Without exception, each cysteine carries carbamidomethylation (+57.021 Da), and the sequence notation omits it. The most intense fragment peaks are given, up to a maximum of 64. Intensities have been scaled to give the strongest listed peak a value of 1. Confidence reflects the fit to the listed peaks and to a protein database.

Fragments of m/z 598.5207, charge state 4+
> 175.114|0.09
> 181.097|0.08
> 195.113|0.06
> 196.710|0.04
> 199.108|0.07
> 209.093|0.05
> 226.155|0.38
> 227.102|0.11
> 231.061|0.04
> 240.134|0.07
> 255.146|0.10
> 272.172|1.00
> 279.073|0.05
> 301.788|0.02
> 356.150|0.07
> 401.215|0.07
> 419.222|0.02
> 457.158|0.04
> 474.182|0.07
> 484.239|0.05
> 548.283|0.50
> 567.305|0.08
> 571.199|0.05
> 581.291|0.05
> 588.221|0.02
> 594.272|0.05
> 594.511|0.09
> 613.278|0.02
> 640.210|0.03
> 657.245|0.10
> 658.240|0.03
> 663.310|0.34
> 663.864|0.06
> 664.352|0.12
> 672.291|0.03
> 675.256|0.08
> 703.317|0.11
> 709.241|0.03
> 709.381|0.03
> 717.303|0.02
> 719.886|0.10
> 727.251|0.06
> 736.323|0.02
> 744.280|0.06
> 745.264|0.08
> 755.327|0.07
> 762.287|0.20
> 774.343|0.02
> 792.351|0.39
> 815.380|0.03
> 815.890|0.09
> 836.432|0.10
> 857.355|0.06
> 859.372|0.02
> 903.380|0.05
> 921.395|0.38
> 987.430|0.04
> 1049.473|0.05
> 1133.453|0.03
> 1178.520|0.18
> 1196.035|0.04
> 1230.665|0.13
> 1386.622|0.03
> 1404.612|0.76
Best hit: KDDDNSSPKPEEKEEDFEPR
Certainty: 0.99
Runners-up: none found
PTMs: none
Precursor mass error: +1.1 ppm
Share of listed intensity explained: 74%
Backbone bonds with an ion: 13 of 19
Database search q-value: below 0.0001
Protein: AAA+ ATPase domain-containing protein (SMACR_07050, A0A8S8ZTJ7)
Protein's organism: Sordaria macrospora
Order taken from the database: K1-D4, P8-K9, P10-E11, P19-R20
Fragment assignments:
> 175.114|0.09 [?]
> 181.097|0.08 [?]
> 195.113|0.06 [?]
> 196.710|0.04 [?]
> 199.108|0.07 [?]
> 209.093|0.05 [?]
> 226.155|0.38 [int. PK]
> 227.102|0.11 [b2-NH3]
> 231.061|0.04 [int. DD]
> 240.134|0.07 [?]
> 255.146|0.10 [y2-NH3]
> 272.172|1.00 [y2]
> 279.073|0.05 [?]
> 301.788|0.02 [?]
> 356.150|0.07 [?]
> 401.215|0.07 [y3]
> 419.222|0.02 [?]
> 457.158|0.04 [b4-NH3]
> 474.182|0.07 [b4]
> 484.239|0.05 [int. KPEE]
> 548.283|0.50 [y4]
> 567.305|0.08 [?]
> 571.199|0.05 [b5-NH3]
> 581.291|0.05 [int. PKPEE]
> 588.221|0.02 [b5]
> 594.272|0.05 [p-NH3 4+]
> 594.511|0.09 [?]
> 613.278|0.02 [int. PEEKE]
> 640.210|0.03 [?]
> 657.245|0.10 [b6-H2O]
> 658.240|0.03 [b6-NH3]
> 663.310|0.34 [y5]
> 663.864|0.06 [?]
> 664.352|0.12 [?]
> 672.291|0.03 [?]
> 675.256|0.08 [b6]
> 703.317|0.11 [?]
> 709.241|0.03 [?]
> 709.381|0.03 [int. PKPEEK]
> 717.303|0.02 [?]
> 719.886|0.10 [?]
> 727.251|0.06 [?]
> 736.323|0.02 [?]
> 744.280|0.06 [b7-H2O]
> 745.264|0.08 [b7-NH3]
> 755.327|0.07 [?]
> 762.287|0.20 [b7]
> 774.343|0.02 [y6-H2O]
> 792.351|0.39 [y6]
> 815.380|0.03 [y13 2+]
> 815.890|0.09 [?]
> 836.432|0.10 [?]
> 857.355|0.06 [?]
> 859.372|0.02 [?]
> 903.380|0.05 [y7-H2O]
> 921.395|0.38 [y7]
> 987.430|0.04 [b9]
> 1049.473|0.05 [y8]
> 1133.453|0.03 [?]
> 1178.520|0.18 [y9]
> 1196.035|0.04 [p 2+]
> 1230.665|0.13 [?]
> 1386.622|0.03 [y11-H2O]
> 1404.612|0.76 [y11]

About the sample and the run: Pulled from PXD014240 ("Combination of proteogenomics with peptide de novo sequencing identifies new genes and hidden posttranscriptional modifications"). Taxonomy: Sordaria macrospora. Sample details: strain: R19027 (wild type); genotype: wild type; genome: PRJNA391581; material: mycelium; time: 7 days; medium: BMM liquid medium; method: trypsin digestion, pH 8. Digestion protease: trypsin.